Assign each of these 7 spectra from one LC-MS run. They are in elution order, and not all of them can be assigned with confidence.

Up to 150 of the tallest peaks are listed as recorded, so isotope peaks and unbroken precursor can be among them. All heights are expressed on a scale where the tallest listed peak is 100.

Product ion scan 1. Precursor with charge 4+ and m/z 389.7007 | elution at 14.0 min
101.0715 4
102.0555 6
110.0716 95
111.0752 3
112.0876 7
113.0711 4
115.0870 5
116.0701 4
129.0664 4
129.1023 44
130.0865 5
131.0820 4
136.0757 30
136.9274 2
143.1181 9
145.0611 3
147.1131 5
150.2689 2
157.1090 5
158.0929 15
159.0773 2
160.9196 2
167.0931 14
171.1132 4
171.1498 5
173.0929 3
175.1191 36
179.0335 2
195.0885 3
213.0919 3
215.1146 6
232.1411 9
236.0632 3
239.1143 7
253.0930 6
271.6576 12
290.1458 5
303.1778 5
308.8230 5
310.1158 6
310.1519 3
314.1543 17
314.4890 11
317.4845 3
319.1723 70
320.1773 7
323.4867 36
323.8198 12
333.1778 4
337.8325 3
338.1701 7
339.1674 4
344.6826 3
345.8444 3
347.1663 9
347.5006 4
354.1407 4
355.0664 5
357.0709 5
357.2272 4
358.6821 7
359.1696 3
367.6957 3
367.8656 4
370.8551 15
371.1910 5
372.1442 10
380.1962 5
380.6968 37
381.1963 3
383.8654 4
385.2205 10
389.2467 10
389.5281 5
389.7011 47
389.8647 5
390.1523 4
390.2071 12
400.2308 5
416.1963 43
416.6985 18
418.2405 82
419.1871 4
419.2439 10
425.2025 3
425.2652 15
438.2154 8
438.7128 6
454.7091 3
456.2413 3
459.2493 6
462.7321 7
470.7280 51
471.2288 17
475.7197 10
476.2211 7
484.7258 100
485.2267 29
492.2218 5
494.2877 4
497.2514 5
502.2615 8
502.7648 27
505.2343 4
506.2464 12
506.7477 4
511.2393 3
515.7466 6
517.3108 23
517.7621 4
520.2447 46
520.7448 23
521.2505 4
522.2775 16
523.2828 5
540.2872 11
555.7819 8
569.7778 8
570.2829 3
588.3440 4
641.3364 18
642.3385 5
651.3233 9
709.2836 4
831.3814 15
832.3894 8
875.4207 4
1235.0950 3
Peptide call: RVEHH(+57.02)DHAVVSGR (prob. 0.70)
Measured neutral mass: 1554.774 Da
Fragment ions: 484.73 b7 2+ | 110.07 H immonium | 418.24 y4 | 319.17 y3 | 389.70 p 4+ | 520.24 b8 2+ | 416.20 b6 2+ | 323.49 b7 3+ | 175.12 y1 | 485.23 b7 2+ iso1 | 520.74 b8 2+ iso1 | 517.31 y5 | 416.70 b6 2+ iso1 | 522.28 b4 | 831.38 b6 | 158.09 y1-NH3 | 323.82 b7 3+ iso1 | 385.22 b3 | 475.72 b7-H2O 2+ | 419.24 y4 iso1 | 143.12 int AV-CO | 347.17 b8 3+ | 232.14 y2 | 569.78 b9 2+ | 832.39 b6 iso1 | 358.68 b5 2+ | 320.18 y3 iso1 | 112.09 R-NH3 immonium | 476.22 b7-H2O 2+ iso1 | 253.09 int DH | 215.11 y2-NH3 | 310.12 int H(+57.02)D | 102.06 E immonium | 157.11 y1-H2O | 400.23 y4-H2O | 523.28 b4 iso1 | 517.76 y9 2+ | 357.23 a3 | 347.50 b8 3+ iso1 | 588.34 y6 | 521.25 b8 2+ iso2 | 171.11 int AV | 511.24 b8-H2O 2+ | 570.28 b9 2+ iso1 | 111.08 H immonium iso1 | 145.06 int SG

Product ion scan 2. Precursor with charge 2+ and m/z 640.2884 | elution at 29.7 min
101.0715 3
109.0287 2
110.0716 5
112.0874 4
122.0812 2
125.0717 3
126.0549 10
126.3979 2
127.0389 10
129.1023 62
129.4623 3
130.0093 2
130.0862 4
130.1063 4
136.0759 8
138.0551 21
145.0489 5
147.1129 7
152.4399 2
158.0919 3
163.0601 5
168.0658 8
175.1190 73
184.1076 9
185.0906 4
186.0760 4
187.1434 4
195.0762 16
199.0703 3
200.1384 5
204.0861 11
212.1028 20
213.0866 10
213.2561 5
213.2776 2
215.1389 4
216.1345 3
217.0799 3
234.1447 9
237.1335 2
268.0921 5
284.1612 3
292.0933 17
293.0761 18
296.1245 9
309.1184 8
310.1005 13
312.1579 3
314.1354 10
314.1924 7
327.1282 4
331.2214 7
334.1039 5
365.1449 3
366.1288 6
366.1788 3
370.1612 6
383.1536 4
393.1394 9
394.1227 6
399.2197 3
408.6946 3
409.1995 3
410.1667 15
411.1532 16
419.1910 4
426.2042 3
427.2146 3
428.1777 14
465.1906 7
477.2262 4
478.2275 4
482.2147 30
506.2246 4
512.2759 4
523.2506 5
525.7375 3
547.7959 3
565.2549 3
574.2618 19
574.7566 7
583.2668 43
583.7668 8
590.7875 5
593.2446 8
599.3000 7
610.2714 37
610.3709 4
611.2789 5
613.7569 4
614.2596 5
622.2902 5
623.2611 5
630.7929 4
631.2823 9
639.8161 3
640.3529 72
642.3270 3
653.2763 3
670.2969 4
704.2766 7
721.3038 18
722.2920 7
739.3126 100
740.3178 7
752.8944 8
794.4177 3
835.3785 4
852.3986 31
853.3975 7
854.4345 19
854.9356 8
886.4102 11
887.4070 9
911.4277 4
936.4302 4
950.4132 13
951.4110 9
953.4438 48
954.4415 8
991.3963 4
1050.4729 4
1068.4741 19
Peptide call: NPDTIEQC(+47.98)RR (prob. 0.90)
PTMs: trioxidation on C8
Molecular formula: C48H82N18O21S
Mass error: -0.0 ppm
Share of listed intensity explained: 55%
Species: Mus musculus
Measured neutral mass: 1278.562 Da
Order not fixed by the main ion series: none
Fragment ions: 739.31 y5 | 175.12 y1 | 953.44 y7 | 583.27 y9 2+ | 610.27 y4 | 852.40 y6 | 482.21 y3 | 212.10 b2 | 574.26 y9-H2O 2+ | 1068.47 y8 | 721.30 y5-H2O | 411.15 b4-NH3 | 195.08 b2-NH3 | 410.17 b4-H2O | 428.18 b4 | 310.10 b3-NH3 | 314.14 int PDT | 213.09 int PD | 631.28 p-H2O 2+ | 296.12 int PDT-H2O | 184.11 a2 | 309.12 b3-H2O | 954.44 y7 iso1 | 593.24 y4-NH3 | 583.77 y9 2+ iso1 | 722.29 y5-NH3 | 465.19 y3-NH3 | 314.19 y2-NH3 | 740.32 y5 iso1 | 331.22 y2 | 853.40 y6 iso1 | 370.16 y5 2+ | 523.25 b5-H2O | 611.28 y4 iso1 | 187.14 int TI-CO | 112.09 R-NH3 immonium | 185.09 int PD-CO | 327.13 b3 | 835.38 y6-NH3 | 215.14 int TI | 477.23 y7 2+ | 199.07 int DT-H2O | 101.07 Q immonium | 158.09 y1-NH3 | 653.28 b6-NH3 | 525.74 y8-H2O 2+ | 217.08 int DT

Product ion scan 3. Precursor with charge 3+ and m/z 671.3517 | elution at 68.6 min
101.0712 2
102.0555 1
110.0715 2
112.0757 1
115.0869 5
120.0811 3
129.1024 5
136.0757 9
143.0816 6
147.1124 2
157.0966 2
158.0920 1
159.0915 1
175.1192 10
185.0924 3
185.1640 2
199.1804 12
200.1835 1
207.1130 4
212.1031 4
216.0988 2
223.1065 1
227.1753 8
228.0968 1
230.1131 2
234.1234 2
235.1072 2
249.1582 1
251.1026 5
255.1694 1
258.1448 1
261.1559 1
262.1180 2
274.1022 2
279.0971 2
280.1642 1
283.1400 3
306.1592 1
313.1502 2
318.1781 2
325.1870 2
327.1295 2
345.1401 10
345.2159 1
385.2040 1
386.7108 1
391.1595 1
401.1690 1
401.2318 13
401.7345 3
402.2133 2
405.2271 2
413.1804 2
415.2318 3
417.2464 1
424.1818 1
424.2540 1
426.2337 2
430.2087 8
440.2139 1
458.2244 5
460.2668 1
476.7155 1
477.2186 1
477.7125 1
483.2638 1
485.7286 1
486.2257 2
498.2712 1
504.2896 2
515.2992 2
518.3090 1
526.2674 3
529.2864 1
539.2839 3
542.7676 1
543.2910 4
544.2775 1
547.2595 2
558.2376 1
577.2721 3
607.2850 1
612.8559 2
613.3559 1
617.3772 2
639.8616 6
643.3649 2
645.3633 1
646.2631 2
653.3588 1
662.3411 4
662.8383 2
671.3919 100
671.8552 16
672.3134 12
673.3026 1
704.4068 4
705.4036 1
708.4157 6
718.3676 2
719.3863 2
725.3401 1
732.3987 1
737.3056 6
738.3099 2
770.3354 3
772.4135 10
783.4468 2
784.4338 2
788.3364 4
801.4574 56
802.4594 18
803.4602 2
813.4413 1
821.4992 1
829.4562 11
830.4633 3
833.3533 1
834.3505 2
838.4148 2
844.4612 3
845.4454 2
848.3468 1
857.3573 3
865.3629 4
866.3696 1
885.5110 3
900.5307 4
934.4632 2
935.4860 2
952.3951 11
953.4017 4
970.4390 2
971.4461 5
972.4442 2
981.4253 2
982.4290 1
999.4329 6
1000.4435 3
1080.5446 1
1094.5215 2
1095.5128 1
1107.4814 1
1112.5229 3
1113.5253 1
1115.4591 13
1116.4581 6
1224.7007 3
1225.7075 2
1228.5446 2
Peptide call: AASGT(+27.99)KEDPNLVPSISNKR (prob. 0.55) / AASGTK(+27.99)EDPNLVPSISNKR (prob. 0.30)
Too few site-determining ions to place the modification firmly.
Measured neutral mass: 2011.033 Da
Fragment ions, taking the likeliest candidate: 801.46 y7 | 802.46 y7 iso1 | 401.23 y7 2+ | 345.14 int ASGT(+27.99) | 175.12 y1 | 999.43 b10 | 143.08 b2 | 115.09 a2 | 971.45 a10 | 788.34 b8 | 212.10 b3-H2O | 900.53 y8 | 704.41 y6 | 526.27 b6-H2O | 401.73 y7 2+ iso1 | 1000.44 b10 iso1 | 770.34 b8-H2O | 1112.52 b11 | 1224.70 y11 | 274.10 int SGT(+27.99) | 325.19 int PNL | 504.29 y4 | 981.43 b10-H2O | 617.38 y5 | 784.43 y7-NH3 | 216.10 int ASG | 972.44 a10 iso1 | 935.49 y17 2+ | 327.13 int DPN | 783.45 y7-H2O | 1094.52 b11-H2O | 803.46 y7 iso2 | 230.11 b3 | 612.86 y11 2+ | 1225.71 y11 iso1 | 1113.53 b11 iso1 | 705.40 y6 iso1 | 424.25 int PNLV | 544.28 b6 | 982.43 b10-H2O iso1 | 613.36 y11 2+ iso1 | 440.21 int DPNL | 158.09 y1-NH3 | 102.06 E immonium

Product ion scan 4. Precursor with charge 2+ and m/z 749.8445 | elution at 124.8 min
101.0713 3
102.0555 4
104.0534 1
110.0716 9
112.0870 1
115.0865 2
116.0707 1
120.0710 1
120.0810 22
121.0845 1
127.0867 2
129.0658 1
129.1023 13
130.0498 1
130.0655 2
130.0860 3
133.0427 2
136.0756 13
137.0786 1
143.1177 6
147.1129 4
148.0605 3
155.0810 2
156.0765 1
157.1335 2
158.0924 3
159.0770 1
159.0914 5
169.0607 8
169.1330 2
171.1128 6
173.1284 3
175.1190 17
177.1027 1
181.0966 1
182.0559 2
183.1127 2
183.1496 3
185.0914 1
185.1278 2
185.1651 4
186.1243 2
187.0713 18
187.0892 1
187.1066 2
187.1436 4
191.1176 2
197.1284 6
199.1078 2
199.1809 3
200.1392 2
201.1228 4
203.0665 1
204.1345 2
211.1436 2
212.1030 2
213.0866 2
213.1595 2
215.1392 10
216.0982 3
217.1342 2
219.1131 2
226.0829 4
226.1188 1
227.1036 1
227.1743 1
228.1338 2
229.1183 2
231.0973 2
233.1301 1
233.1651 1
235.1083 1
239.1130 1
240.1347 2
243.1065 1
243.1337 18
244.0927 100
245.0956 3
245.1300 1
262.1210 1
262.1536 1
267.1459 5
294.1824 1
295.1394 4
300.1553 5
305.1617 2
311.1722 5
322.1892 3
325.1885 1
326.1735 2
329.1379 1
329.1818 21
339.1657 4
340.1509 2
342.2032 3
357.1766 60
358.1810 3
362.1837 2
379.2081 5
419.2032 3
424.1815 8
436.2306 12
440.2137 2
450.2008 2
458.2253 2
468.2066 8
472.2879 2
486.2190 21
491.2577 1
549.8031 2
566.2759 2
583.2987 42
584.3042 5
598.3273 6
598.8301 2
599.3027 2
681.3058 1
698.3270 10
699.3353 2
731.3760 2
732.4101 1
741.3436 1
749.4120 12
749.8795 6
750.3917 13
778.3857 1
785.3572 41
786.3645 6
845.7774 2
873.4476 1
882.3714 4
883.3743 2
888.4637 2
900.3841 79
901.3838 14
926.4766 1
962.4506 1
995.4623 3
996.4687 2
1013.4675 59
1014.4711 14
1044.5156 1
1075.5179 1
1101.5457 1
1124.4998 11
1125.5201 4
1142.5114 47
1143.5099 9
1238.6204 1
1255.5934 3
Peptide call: (+27.99)-TGGLEIDSDFGGFR (prob. 0.85)
PTMs: formylation on the N-terminus
Molecular formula: C65H95N17O24
Mass error: +0.6 ppm
Share of listed intensity explained: 75%
Measured neutral mass: 1497.674 Da
Order not fixed by the main ion series: none
Fragment ions: 244.09 b3 | 900.38 y8 | 357.18 b4 | 1013.47 y9 | 1142.51 y10 | 583.30 y5 | 785.36 y7 | 120.08 F immonium | 329.18 a4 | 486.22 b5 | 187.07 b2 | 243.13 int LE | 175.12 y1 | 1014.47 y9 iso1 | 901.38 y8 iso1 | 436.23 y4 | 1124.50 y10-H2O | 698.33 y6 | 215.14 int LE-CO | 1143.51 y10 iso1 | 169.06 b2-H2O | 468.21 b5-H2O | 143.12 int GL-CO | 171.11 int GL | 786.36 y7 iso1 | 300.16 int GLE | 584.30 y5 iso1 | 379.21 y3 | 201.12 int ID-CO | 102.06 a1 | 339.17 b4-H2O | 882.37 y8-H2O | 226.08 b3-H2O | 216.10 a3 | 995.46 y9-H2O | 419.20 y4-NH3 | 245.10 b3 iso1 | 322.19 y2 | 358.18 b4 iso1 | 158.09 y1-NH3 | 1255.59 y11 | 599.30 b6 | 883.37 y8-H2O iso1 | 228.13 int GGL | 566.28 y5-NH3 | 229.12 int ID | 699.34 y6 iso1 | 458.23 a5 | 305.16 y2-NH3 | 362.18 y3-NH3 | 996.47 y9-H2O iso1 | 121.08 F immonium iso1 | 159.08 a2 | 130.05 b1 | 203.07 int DS | 262.12 int FGG | 112.09 R-NH3 immonium

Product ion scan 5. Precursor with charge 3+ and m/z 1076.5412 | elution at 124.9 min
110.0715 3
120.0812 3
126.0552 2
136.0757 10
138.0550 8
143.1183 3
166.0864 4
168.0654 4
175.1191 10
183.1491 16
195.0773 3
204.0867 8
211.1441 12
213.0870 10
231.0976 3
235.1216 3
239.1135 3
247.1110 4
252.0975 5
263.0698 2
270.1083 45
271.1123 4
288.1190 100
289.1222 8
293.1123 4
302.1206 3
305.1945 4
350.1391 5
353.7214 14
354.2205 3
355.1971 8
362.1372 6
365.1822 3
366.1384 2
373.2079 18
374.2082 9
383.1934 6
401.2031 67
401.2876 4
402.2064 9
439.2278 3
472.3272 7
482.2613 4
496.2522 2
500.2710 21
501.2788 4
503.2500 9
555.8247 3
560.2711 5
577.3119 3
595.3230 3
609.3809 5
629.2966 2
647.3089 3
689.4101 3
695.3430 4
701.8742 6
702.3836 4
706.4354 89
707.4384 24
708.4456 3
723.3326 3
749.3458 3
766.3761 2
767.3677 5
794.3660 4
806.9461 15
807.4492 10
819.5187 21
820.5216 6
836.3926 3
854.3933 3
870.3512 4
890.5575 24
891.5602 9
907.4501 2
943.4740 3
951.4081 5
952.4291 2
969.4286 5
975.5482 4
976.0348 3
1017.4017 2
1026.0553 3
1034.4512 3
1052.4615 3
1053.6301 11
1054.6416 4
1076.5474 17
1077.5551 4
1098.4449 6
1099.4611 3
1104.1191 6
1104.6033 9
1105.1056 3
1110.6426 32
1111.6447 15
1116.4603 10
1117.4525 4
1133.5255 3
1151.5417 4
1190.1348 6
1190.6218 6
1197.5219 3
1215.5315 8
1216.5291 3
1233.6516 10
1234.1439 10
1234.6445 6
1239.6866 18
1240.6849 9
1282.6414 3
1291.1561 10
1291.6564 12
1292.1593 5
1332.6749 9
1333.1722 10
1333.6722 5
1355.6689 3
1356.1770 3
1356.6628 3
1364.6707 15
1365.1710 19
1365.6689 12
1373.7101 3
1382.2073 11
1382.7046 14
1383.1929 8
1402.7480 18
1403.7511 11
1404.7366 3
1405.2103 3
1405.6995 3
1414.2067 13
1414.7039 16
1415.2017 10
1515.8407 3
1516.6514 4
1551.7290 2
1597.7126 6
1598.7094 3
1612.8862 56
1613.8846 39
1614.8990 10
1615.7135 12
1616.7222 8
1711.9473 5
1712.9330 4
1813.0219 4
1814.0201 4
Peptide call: (+27.99)-TTGIVM(+15.99)DSGDGVTHTVPIYEGYALPHAILR (prob. 0.90)
PTMs: formylation on the N-terminus and oxidation on M6
Molecular formula: C143H223N37O46S
Mass error: +1.5 ppm
Share of listed intensity explained: 81%
Measured neutral mass: 3226.602 Da
Order not fixed by the main ion series: T1-T2, G9-V12, T13-T15
Fragment ions: 288.12 b3 | 706.44 y6 | 401.20 b4 | 1612.89 y14 | 270.11 b3-H2O | 1613.88 y14 iso1 | 1110.64 y10 | 707.44 y6 iso1 | 890.56 y8 | 500.27 b5 | 819.52 y7 | 1365.17 y25 2+ iso1 | 1402.75 y12 | 1239.69 y11 | 373.21 a4 | 1414.70 y26 2+ iso1 | 183.15 int PI-CO | 806.95 y14 2+ | 1364.67 y25 2+ | 1111.64 y10 iso1 | 1382.70 y26-CH4SO 2+ iso1 | 353.72 y6 2+ | 1414.21 y26 2+ | 1365.67 y25 2+ iso2 | 1291.66 y24 2+ iso1 | 1615.71 b16 | 211.14 int PI | 1382.21 y26-CH4SO 2+ | 1053.63 y9 | 1403.75 y12 iso1 | 136.08 Y immonium | 1333.17 y25-CH4SO 2+ iso1 | 807.45 y14 2+ iso1 | 1233.65 y23 2+ | 1234.14 y23 2+ iso1 | 1415.20 y26 2+ iso2 | 1291.16 y24 2+ | 175.12 y1 | 1614.90 y14 iso2 | 213.09 b2-H2O | 1332.67 y25-CH4SO 2+ | 891.56 y8 iso1 | 1240.68 y11 iso1 | 402.21 b4 iso1 | 503.25 int PIYE | 374.21 int PIY | 1616.72 b16 iso1 | 289.12 b3 iso1 | 472.33 y4 | 820.52 y7 iso1 | 362.14 int VM(+15.99)D | 1234.64 y23 2+ iso2 | 383.19 b4-H2O | 1597.71 b16-H2O | 1190.13 y22 2+ | 701.87 y12 2+ | 1292.16 y24 2+ iso2 | 560.27 int PIYEG | 1333.67 y25-CH4SO 2+ iso2 | 1711.95 y15 | 609.38 y5 | 482.26 b5-H2O | 305.19 y5 2+ | 247.11 int VM(+15.99) | 501.28 b5 iso1 | 401.29 y3 | 293.11 int YE | 1516.65 b15 | 271.11 b3-H2O iso1 | 1054.64 y9 iso1 | 1026.06 y18 2+ | 1515.84 y13 | 1598.71 b16-H2O iso1 | 647.31 b6 | 110.07 H immonium | 239.11 int TH | 708.45 y6 iso2 | 1356.18 y25-H2O 2+ iso1 | 354.22 y6 2+ iso1 | 689.41 y6-NH3 | 1355.67 y25-H2O 2+ | 231.10 b2 | 555.82 y10 2+ | 723.33 int PIYEGY | 1405.21 y26-H2O 2+ | 1282.64 y24-NH3 2+ | 439.23 int VTHT | 263.07 int M(+15.99)D | 629.30 b6-H2O | 1551.73 b16-CH4SO

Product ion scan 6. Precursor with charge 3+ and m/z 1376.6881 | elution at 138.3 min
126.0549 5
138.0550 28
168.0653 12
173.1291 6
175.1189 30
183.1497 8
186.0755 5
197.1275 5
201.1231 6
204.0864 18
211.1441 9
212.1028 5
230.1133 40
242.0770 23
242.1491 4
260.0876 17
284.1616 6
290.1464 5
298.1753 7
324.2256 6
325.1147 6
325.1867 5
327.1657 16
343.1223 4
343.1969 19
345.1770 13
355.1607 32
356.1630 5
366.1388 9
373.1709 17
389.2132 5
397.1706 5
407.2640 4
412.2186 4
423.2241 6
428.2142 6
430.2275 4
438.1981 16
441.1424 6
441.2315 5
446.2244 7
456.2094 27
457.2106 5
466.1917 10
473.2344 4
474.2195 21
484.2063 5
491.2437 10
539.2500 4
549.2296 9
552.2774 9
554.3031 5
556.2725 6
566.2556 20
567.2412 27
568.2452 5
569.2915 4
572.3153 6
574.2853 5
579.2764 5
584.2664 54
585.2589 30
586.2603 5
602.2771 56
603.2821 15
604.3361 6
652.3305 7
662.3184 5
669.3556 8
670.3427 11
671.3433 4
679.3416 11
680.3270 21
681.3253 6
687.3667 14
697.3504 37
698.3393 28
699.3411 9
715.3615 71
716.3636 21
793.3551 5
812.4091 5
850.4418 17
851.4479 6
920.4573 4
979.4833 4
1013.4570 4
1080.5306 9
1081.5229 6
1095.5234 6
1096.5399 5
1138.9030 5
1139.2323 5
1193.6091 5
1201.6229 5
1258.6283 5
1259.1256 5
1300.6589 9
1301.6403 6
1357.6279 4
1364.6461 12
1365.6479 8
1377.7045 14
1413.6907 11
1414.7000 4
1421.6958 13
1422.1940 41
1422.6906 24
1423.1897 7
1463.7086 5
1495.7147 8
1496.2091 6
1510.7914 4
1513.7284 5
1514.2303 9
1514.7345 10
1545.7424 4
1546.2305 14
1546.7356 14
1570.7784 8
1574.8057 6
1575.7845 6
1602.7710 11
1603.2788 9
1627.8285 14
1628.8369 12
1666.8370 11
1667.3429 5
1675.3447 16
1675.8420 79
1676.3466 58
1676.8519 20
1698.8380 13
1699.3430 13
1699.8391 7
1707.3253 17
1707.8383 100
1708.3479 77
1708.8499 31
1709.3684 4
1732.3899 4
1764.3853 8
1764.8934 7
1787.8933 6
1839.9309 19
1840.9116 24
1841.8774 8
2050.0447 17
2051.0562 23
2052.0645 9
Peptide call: N(+0.98)GSITQIPILTM(+15.99)PNDDITHPIPDLTGYITEGQIYVDR (prob. 0.95)
PTMs: deamidation on N1 and oxidation on M12
Molecular formula: C182H287N45O62S
Mass error: +0.4 ppm
Share of listed intensity explained: 49%
Species: Mus musculus
Measured neutral mass: 4127.042 Da
Order not fixed by the main ion series: N1-S3, T11-M12, P13-D15, D16-I17, T18-H19, P20-I21, P22-D23, L24-T25, G26-Y27, G31-I33
Fragment ions: 715.36 b7 | 602.28 b6 | 584.27 b6-H2O | 1422.19 y25 2+ iso1 | 230.11 int TQ | 697.35 b7-H2O | 355.16 b4-H2O | 175.12 y1 | 698.34 b7-NH3 | 456.21 b5-H2O | 1840.91 b17 | 1422.69 y25 2+ iso2 | 2051.06 y18 iso1 | 242.08 b3-H2O | 474.22 b5 | 716.36 b7 iso1 | 343.20 int ITQ | 2050.04 y18 | 260.09 b3 | 850.44 y7 | 373.17 b4 | 603.28 b6 iso1 | 1627.83 y14 | 687.37 a7 | 1421.70 y25 2+ | 1699.34 y30-NH3 2+ iso1 | 1698.84 y30-NH3 2+ | 345.18 a4 | 1364.65 y24-NH3 2+ | 1628.84 y14 iso1 | 1413.69 y12 | 1514.73 y27-CH4SO 2+ iso2 | 552.28 y4 | 699.34 b7-NH3 iso1 | 1514.23 y27-CH4SO 2+ iso1 | 2052.06 y18 iso2 | 211.14 int IP | 1080.53 y9 | 183.15 int IP-CO | 1699.84 y30-NH3 2+ iso2 | 446.22 a5 | 1423.19 y25 2+ iso3 | 851.45 y7 iso1 | 428.21 int EGQI | 201.12 int SI | 423.22 int PIPD | 173.13 int SI-CO | 324.23 int IPI | 1258.63 y22 2+ | 457.21 b5-H2O iso1 | 325.19 int ITQ-H2O | 1193.61 y10 | 356.16 b4-H2O iso1 | 1513.73 y27-CH4SO 2+ | 389.21 y3 | 212.10 int PN | 812.41 b8 | 1259.13 y22 2+ iso1 | 574.29 a6 | 290.15 y2 | 1414.70 y12 iso1 | 1545.74 y27 2+ | 979.48 y8 | 920.46 y16 2+ | 242.15 int QI | 430.23 int SITQ

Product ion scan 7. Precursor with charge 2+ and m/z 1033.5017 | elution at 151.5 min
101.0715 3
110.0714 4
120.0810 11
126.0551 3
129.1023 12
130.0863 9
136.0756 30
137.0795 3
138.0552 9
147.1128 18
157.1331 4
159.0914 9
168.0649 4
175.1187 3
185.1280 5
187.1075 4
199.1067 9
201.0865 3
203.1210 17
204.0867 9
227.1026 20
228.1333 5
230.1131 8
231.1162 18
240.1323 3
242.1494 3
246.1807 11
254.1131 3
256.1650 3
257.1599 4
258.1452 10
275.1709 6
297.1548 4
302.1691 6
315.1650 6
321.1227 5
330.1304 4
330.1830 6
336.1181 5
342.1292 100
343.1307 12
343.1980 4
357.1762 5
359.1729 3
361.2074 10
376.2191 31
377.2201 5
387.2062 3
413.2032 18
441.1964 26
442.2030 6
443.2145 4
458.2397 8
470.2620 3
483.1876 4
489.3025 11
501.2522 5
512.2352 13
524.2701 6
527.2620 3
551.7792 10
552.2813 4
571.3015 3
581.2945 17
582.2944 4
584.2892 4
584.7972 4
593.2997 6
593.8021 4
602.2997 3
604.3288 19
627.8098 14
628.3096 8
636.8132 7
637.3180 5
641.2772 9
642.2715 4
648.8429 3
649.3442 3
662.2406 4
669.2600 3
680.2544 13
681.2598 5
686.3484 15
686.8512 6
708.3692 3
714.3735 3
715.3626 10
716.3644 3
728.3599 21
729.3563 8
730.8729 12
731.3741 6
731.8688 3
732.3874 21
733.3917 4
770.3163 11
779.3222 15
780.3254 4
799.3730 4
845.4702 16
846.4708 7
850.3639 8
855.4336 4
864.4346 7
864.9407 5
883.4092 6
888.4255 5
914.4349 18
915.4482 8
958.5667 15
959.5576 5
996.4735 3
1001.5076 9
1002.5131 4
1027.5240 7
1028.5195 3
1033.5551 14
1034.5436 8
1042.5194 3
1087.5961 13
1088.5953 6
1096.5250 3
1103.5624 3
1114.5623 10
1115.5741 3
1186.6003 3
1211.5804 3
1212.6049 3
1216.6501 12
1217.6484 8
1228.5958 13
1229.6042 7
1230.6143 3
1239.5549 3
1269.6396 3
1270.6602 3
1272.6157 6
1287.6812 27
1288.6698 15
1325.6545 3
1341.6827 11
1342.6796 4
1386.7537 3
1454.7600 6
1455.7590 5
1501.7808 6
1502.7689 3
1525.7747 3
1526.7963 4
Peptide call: (+27.99)-FYPEDVAEELIQDITQK (prob. 0.85)
PTMs: formylation on the N-terminus
Molecular formula: C93H140N20O33
Mass error: -0.2 ppm
Share of listed intensity explained: 47%
Species: Mus musculus
Measured neutral mass: 2064.989 Da
Order not fixed by the main ion series: F1-Y2, P3-E4
Fragment ions: 342.13 int PED | 376.22 y3 | 136.08 Y immonium | 1287.68 y11 | 441.20 int PEDV | 732.39 y6 | 604.33 y5 | 147.11 y1 | 845.47 y7 | 958.57 y8 | 779.32 b6 | 680.25 b5 | 1087.60 y9 | 512.24 int PEDVA | 343.13 int PED iso1 | 1216.65 y10 | 129.10 y1-H2O | 489.30 y4 | 120.08 F immonium | 258.15 y2-NH3 | 715.36 y6-NH3 | 641.28 int PEDVAE | 130.09 y1-NH3 | 1217.65 y10 iso1 | 850.36 b7 | 846.47 y7 iso1 | 864.43 y15 2+ | 275.17 y2 | 442.20 int PEDV iso1 | 1088.60 y9 iso1 | 1501.78 y13 | 681.26 b5 iso1 | 864.94 y15 2+ iso1 | 377.22 y3 iso1 | 357.18 int IQD | 321.12 b2-H2O | 733.39 y6 iso1 | 780.33 b6 iso1 | 855.43 y15-H2O 2+ | 662.24 b5-H2O | 443.21 int AEEL | 330.13 int AEE | 257.16 y2-H2O | 343.20 int ITQ | 1386.75 y12 | 101.07 Q immonium | 714.37 y6-H2O | 137.08 Y immonium iso1 | 716.36 y6-NH3 iso1 | 470.26 int LIQD | 1270.66 y11-NH3

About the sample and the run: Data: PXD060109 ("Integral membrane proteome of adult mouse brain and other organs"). Sample source (organism): Mus musculus. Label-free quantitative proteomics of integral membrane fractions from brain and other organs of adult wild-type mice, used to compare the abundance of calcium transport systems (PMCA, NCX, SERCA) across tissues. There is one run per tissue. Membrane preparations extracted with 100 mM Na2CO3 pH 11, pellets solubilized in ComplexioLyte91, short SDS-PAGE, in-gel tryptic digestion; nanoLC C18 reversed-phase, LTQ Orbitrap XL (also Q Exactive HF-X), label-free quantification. Experimental condition: genotype: wild type; material: kidney; extract: integral membrane fraction (carbonate-extracted); time: adult. Digestion of the proteins employed trypsin.